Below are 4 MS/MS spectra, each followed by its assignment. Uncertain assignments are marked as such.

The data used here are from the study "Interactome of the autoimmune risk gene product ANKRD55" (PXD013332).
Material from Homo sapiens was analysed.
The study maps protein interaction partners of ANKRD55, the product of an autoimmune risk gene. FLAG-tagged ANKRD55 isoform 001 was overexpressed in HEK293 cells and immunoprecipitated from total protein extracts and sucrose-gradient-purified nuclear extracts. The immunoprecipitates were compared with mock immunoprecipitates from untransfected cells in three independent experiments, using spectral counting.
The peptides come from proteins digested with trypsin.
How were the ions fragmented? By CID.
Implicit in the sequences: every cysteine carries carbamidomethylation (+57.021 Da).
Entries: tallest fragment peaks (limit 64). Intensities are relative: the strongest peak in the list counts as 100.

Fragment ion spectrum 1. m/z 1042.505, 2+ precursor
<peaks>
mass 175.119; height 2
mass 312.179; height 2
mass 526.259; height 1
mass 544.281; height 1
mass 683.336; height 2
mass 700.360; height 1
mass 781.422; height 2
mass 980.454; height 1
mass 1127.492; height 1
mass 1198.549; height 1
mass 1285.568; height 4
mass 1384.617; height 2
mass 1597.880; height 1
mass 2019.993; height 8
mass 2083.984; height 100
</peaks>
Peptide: LSNTQGVVSAFSTM[Oxidation]M[Oxidation]SVHR
Estimated probability: 90%
Also possible: none in contention
Interpreted peaks: y1 = 175.119, y2 = 312.179, b5-H2O = 526.259, b5 = 544.281, b7-NH3 = 683.336, b7 = 700.360, b8-H2O = 781.422, y9 = 1127.492, y10 = 1198.549, y11 = 1285.568, y12 = 1384.617, parent = 2083.984

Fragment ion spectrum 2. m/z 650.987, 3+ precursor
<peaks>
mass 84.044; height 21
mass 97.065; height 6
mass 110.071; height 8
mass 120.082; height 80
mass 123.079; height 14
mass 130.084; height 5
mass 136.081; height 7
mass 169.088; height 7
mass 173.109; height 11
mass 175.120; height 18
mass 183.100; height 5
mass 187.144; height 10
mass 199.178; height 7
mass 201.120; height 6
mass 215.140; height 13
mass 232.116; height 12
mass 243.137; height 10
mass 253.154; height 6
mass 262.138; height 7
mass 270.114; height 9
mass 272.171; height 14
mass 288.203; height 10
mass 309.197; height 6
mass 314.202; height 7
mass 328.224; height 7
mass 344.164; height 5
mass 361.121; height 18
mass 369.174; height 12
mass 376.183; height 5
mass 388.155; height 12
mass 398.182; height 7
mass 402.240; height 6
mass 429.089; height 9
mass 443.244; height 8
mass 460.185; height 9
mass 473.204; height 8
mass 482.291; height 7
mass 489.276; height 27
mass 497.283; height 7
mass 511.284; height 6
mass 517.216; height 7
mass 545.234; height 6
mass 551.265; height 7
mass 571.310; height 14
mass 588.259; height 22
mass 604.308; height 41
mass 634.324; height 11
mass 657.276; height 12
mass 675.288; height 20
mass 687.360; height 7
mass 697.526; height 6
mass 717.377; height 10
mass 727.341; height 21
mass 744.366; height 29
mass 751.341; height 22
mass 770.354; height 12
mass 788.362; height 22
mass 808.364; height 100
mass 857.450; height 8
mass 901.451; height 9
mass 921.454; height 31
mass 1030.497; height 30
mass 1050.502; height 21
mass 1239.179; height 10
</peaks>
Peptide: AECVQSLLELGM[Oxidation]DSNLR
Estimated probability: 99%
Also possible: none in contention
Interpreted peaks: E-H2O immonium = 84.044, y1 = 175.120, int LE-CO = 215.140, int LE = 243.137, y2 = 288.203, b3 = 361.121, y3 = 402.240, b4 = 460.185, y4 = 489.276, y5 = 604.308, b6-H2O = 657.276, b6 = 675.288, y7-CH4SO = 744.366, y6 = 751.341, b7-H2O = 770.354, b7 = 788.362, y7 = 808.364, y8-CH4SO = 857.450, b8 = 901.451, y8 = 921.454, b9 = 1030.497, y9 = 1050.502

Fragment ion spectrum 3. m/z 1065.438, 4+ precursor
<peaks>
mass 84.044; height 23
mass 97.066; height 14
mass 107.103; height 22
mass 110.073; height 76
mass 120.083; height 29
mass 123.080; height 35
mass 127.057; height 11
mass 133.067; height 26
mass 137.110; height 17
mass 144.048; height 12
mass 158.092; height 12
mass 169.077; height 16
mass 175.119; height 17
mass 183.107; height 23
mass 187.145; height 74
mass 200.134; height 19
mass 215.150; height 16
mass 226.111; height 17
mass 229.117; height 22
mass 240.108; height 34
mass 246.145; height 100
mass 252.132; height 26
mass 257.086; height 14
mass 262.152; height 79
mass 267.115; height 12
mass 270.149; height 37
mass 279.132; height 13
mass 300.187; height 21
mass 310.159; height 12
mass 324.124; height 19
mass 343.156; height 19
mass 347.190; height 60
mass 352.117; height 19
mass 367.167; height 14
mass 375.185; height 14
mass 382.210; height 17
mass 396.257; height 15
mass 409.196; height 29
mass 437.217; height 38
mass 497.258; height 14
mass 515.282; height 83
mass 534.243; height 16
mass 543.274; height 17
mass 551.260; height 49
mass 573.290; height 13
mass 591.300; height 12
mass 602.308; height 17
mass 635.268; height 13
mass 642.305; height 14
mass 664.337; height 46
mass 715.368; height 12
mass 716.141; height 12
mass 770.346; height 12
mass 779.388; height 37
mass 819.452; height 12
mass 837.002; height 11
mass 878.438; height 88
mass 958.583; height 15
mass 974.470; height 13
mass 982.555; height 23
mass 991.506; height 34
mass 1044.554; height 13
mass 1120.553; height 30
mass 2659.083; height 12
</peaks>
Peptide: unassigned

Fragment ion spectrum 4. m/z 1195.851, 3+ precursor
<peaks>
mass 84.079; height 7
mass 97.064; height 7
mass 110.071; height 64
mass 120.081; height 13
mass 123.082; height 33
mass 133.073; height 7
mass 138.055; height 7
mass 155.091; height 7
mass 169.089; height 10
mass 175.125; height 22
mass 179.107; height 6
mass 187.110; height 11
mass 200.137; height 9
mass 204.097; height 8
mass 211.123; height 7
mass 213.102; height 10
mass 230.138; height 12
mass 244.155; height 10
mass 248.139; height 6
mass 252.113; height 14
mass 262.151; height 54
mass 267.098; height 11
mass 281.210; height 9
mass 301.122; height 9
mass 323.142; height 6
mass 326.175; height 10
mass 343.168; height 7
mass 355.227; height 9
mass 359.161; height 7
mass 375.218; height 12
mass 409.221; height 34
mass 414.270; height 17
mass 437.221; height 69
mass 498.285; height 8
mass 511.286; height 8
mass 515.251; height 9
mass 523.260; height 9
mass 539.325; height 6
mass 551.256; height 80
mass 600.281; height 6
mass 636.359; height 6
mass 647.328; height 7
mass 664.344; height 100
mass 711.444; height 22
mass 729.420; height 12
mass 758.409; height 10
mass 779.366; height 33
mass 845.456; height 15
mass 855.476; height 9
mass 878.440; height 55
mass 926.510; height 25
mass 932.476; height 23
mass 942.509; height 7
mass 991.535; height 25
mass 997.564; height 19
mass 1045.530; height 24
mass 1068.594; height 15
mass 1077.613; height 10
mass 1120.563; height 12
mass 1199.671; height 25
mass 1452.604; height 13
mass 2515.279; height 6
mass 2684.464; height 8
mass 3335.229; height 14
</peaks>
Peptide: none found